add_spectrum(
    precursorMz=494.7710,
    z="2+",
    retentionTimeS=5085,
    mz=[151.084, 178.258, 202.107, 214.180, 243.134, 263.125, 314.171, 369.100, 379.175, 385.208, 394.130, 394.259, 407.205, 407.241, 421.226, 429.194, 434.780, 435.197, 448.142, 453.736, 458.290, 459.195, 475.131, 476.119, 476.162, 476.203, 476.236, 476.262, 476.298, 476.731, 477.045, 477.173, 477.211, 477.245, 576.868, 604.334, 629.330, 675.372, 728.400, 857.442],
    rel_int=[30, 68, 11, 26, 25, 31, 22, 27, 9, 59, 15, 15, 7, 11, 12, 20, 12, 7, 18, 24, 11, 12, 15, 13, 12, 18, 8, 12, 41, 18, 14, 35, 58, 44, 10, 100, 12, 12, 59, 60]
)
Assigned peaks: 604.334 y5, 675.372 y6 +A, 314.171 b3 +AEI, 385.208 b4 +A, 629.330 b6 +PF, 728.400 b7 +V, 857.442 b8 +E, 243.134 y2-H2O
Potential peptides:
  AEIAPFVEI (99%)
PTMs: none
Formula: C47H73N9O14
Monoisotopic mass: 987.5277 Da
Error: -0.3 ppm
Intensity explained: 34%
Protein: Exportin-2 (CSE1L, P55060)
Organism: Homo sapiens
Measured neutral mass: 987.527 Da
Residues whose order the peaks leave open: A1-I3, P5-F6

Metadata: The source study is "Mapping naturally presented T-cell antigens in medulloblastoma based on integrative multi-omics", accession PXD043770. The material is from Homo sapiens. The sample: material: brain tumor tissue; clinical group: medulloblastoma; extract: HLA class I immunoprecipitation (W6/32). The peptides were not produced by a protease digestion step. MS instrument: Orbitrap Fusion Lumos | fragmentation: CID.